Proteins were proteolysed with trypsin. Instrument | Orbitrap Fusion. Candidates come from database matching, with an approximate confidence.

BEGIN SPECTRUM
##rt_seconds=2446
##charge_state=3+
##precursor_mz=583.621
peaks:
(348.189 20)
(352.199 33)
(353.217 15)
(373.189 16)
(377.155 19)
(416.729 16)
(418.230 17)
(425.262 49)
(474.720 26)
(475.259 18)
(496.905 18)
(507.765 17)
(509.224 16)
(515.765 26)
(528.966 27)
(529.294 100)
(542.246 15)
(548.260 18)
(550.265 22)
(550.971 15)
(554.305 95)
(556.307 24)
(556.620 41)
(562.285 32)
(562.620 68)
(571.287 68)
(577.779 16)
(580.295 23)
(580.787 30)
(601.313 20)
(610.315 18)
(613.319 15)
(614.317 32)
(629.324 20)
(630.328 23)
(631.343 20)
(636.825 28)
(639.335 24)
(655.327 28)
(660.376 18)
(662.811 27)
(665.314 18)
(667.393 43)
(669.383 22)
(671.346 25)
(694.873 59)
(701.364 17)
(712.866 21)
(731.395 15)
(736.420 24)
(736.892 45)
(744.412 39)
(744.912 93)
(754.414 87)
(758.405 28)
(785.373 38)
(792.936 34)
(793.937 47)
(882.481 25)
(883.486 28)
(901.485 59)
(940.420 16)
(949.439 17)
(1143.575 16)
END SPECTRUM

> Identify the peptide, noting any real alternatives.
M(ox)ESLIEEFSLEHIR - confident

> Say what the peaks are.
internal FSL	348.19
y3	425.26
y8^2	515.77
y4	554.31
y9-H2O^2	571.29
y9^2	580.30
y10^2	636.83
b6-CH4SO	655.33
y5	667.39
y6-H2O	736.42
y12^2	736.89
y6	754.41
y7-H2O	883.49
y7	901.49